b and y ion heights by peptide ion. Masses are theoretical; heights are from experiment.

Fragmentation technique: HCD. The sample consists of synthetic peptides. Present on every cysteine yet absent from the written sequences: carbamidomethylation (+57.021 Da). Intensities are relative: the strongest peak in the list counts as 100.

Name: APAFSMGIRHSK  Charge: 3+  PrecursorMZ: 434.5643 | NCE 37
147.113 29 y1
169.097 80 b2
234.145 21 y2
240.134 7 b3
349.209 6 y6++
371.204 14 y3
414.729 16 y7++
458.245 48 y8++
527.305 14 y4
531.779 23 y9++
567.298 30 y10++
578.290 6 b11++
640.389 9 y5
697.410 83 y6
828.451 44 y7
915.483 100 y8
1062.551 14 y9
1133.588 7 y10

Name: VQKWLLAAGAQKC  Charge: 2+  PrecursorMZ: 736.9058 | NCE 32
179.048 31 y1
228.134 100 b2
307.143 71 y2
356.229 25 b3
435.202 21 y3
484.290 9 b9++
506.239 12 y4
542.309 60 b4
563.261 53 y5
623.342 46 y11++
634.298 63 y6
647.885 2 b12++
655.393 29 b5
687.372 6 y12++
705.335 83 y7
768.477 15 b6
818.419 76 y8
839.514 11 b7
910.551 9 b8
931.503 70 y9
967.572 5 b9
1038.609 6 b10
1117.582 76 y10
1166.668 6 b11
1245.677 38 y11

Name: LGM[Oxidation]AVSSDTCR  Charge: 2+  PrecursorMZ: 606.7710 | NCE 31
171.113 5 b2
175.119 3 y1
318.148 24 b3
335.150 1 y2
389.185 15 b4
412.682 1 y7++
436.197 12 y3
488.254 5 b5
521.718 5 y9++
550.229 2 y10++
551.224 4 y4
638.256 18 y5
725.288 100 y6
824.357 41 y7
878.392 1 b9
895.394 42 y8
1042.429 2 y9
1099.451 6 y10

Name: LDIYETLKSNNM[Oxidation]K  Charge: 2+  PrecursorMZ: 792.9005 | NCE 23
147.113 17 y1
229.118 11 b2
294.148 9 y2
342.202 30 b3
408.191 5 y3
505.266 9 b4
522.234 8 y4
609.266 44 y5
622.303 49 y10++
634.308 15 b5
678.845 100 y11++
719.848 8 b12++
735.356 19 b6
736.359 24 y12++
737.361 43 y6
848.440 10 b7
850.445 24 y7
951.493 42 y8
1080.535 30 y9
1243.599 20 y10

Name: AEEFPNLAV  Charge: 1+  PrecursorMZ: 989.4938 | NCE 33
118.086 1 y1
189.123 4 y2
201.087 100 b2
302.207 5 y3
330.130 96 b3
416.250 4 y4
477.198 16 b4
513.303 73 y5
574.251 5 b5
660.372 9 y6
688.294 4 b6
801.378 11 b7
872.415 3 b8

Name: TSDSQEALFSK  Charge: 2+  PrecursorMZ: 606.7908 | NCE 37
147.113 100 y1
189.087 71 b2
234.145 98 y2
304.114 17 b3
381.213 85 y3
494.297 42 y4
565.334 50 y5
694.377 43 y6
822.436 17 y7
909.468 39 y8
1024.495 29 y9
1111.527 10 y10

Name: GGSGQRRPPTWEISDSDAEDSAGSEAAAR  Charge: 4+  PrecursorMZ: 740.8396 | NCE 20
175.119 3 y1
246.156 6 y2
317.193 8 y3
366.685 2 y8++
388.230 13 y4
410.201 3 y9++
467.715 4 y10++
517.273 13 y5
532.236 2 y11++
571.276 2 b16+++
604.305 21 y6
609.619 4 b17+++
633.298 13 b18+++
655.323 4 b12++
661.326 100 y7
676.312 12 b19+++
711.865 13 b13++
714.654 11 b20+++
732.363 38 y8
743.665 21 b21+++
755.381 8 b14++
767.344 3 b22+++
786.351 5 b23+++
812.895 10 b15++
815.362 2 b24+++
819.396 13 y9
856.411 6 b16++
882.055 3 b26+++
913.924 35 b17++
934.422 13 y10
949.436 38 y27+++
949.443 38 b18++
1013.964 18 b19++
1063.465 3 y11
1071.478 10 b20++
1114.994 6 b21++
1150.512 2 b22++
1179.023 2 b23++

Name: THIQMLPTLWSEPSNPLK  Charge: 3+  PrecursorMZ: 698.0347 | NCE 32
147.113 9 y1
239.114 17 b2
260.197 3 y2
306.152 1 b5++
328.192 11 y6++
352.198 13 b3
357.250 38 y3
362.694 4 b6++
411.221 2 b7++
461.744 3 b8++
471.293 8 y4
480.257 17 b4
518.286 1 b9++
529.269 2 y9++
558.325 6 y5
611.297 41 b5
654.842 1 b11++
655.377 100 y6
684.862 2 y12++
724.381 78 b6
784.420 16 y7
811.406 1 b14++
821.434 1 b7
871.452 60 y8
922.482 18 b8
1035.566 22 b9
1057.531 28 y9
1170.615 4 y10
1221.645 2 b10
1271.663 2 y11
1368.716 2 y12
1437.719 1 b12

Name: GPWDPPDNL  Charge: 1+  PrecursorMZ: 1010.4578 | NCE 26
456.188 5 b4
458.225 4 y4
553.241 6 b5
555.277 100 y5
650.293 1 b6
670.304 10 y6
765.320 2 b7
879.363 7 b8

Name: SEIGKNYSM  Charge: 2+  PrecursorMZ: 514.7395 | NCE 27
150.058 29 y1
217.082 100 b2
237.090 19 y2
330.166 8 b3
387.187 1 b4
396.698 2 b7++
400.154 1 y3
406.702 26 y7++
440.214 2 b8++
471.223 1 y8++
514.197 2 y4
629.325 5 b6
642.292 8 y5
699.313 84 y6
792.389 16 b7
812.397 86 y7
879.421 14 b8
941.440 1 y8

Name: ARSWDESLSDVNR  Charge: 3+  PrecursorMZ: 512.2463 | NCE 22
175.119 1 y1
228.146 1 b2
252.132 1 y4++
289.162 5 y2
295.648 10 y5++
308.646 2 b5++
315.178 1 b3
352.190 8 y6++
373.167 5 b6++
388.230 13 y3
395.706 4 y7++
416.683 13 b7++
460.228 1 y8++
473.225 7 b8++
501.257 3 b4
503.257 28 y4
516.741 8 b9++
517.741 1 y9++
574.254 2 b10++
590.289 100 y5
616.284 8 b5
623.789 1 b11++
703.373 13 y6
745.326 13 b6
790.405 7 y7
832.358 35 b7
919.448 1 y8
945.442 8 b8
1032.474 1 b9
1147.501 1 b10

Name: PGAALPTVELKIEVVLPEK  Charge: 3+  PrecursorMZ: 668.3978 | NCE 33
147.113 15 y1
155.081 29 b2
187.108 1 y3++
226.119 40 b3
276.155 6 y2
297.156 64 b4
373.208 100 y3
410.240 37 b5
486.292 19 y4
507.293 3 b6
527.829 4 y9++
584.371 3 y10++
585.361 8 y5
595.861 2 b12++
608.340 5 b7
660.382 3 b13++
684.429 10 y6
698.427 4 y12++
707.409 7 b8
709.916 3 b14++
748.950 4 y13++
797.477 58 y14++
813.472 19 y7
836.451 13 b9
854.019 9 y15++
889.537 4 y16++
925.056 4 y17++
926.556 23 y8
949.535 5 b10
953.567 8 y18++
1054.651 14 y9
1077.630 2 b11
1167.735 7 y10
1296.777 6 y11
1395.846 1 y12
1593.946 6 y14

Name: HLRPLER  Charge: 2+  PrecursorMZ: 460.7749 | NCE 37
175.119 100 y1
251.150 50 b2
309.198 6 b5++
335.703 5 y5++
392.245 18 y6++
407.251 7 b3
514.298 56 y4
746.431 23 b6